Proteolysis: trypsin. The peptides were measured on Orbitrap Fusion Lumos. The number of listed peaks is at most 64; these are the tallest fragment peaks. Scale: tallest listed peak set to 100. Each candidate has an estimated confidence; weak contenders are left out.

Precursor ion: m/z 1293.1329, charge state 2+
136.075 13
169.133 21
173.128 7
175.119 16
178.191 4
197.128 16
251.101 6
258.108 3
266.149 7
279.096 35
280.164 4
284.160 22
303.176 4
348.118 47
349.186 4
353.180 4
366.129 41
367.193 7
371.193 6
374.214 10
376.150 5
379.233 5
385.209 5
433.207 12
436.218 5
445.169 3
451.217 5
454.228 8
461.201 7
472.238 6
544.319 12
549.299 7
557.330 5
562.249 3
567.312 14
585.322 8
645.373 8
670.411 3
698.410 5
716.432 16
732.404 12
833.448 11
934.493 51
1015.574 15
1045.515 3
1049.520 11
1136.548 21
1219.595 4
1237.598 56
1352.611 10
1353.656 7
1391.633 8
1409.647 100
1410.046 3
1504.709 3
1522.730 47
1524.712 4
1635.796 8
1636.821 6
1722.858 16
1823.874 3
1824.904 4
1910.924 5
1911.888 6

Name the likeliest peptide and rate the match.
1. YDSIPVSTSLLGDTSDTTSTGLAQR, probability 0.99

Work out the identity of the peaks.
immonium Y: 136.075
internal PV-CO: 169.133
y(1): 175.119
internal PV: 197.128
a(2): 251.101
internal PVS-H2O: 266.149
b(2): 279.096
internal PVS: 284.160
y(2): 303.176
b(3)-H2O: 348.118
b(3): 366.129
y(3): 374.214
internal PVST: 385.209
b(4)-H2O: 461.201
internal PVSTS: 472.238
y(5): 544.319
internal PVSTSL: 585.322
y(6): 645.373
y(7): 732.404
y(8): 833.448
y(9): 934.493
b(10)-H2O: 1045.515
y(10): 1049.520
y(11): 1136.548
y(12)-H2O: 1219.595
y(12): 1237.598
y(14)-H2O: 1391.633
y(14): 1409.647
y(15)-H2O: 1504.709
y(15): 1522.730
y(17): 1722.858
y(19): 1910.924

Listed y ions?
y1, y2, y3, y5, y6, y7, y8, y9, y10, y11, y12, y14, y15, y17 and y19.

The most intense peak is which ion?
That's y(14) at m/z 1409.647, in other words the last 14 residues (GDTSDTTSTGLAQR), charge 1+.

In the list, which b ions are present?
b2 and b3.